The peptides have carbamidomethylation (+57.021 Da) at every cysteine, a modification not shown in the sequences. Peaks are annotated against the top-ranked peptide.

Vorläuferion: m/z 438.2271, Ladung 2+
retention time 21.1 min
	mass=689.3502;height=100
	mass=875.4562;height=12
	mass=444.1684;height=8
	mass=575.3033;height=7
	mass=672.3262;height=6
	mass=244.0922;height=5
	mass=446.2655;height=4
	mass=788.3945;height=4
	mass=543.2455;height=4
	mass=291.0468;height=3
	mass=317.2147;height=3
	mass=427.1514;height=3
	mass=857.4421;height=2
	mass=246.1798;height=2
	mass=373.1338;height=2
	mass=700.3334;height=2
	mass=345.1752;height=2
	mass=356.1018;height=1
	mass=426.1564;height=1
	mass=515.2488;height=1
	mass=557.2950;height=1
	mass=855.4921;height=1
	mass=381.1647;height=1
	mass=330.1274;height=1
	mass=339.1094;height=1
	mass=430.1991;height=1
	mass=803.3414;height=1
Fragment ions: 244.0922 -> int. NE, 246.1798 -> y2, 317.2147 -> y3, 330.1274 -> int. EEA, 345.1752 -> y6^2, 373.1338 -> int. NEE, 430.1991 -> b4, 446.2655 -> y4, 557.2950 -> y5-H2O, 575.3033 -> y5, 672.3262 -> y6-NH3, 689.3502 -> y6
Match: SVNEEAVK 99%
Modifications: none | Error: +0.0 ppm | Explained intensity: 74% | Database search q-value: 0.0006 | Species: Xenopus laevis | Precursor neutral mass: 874.440 Da | Order taken from the database: S1-V2, V7-K8

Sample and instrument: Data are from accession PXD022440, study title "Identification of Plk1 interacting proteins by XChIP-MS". Sample origin: Xenopus laevis. Enzyme used for proteolysis: trypsin. Mass spectrometer: TripleTOF 4600.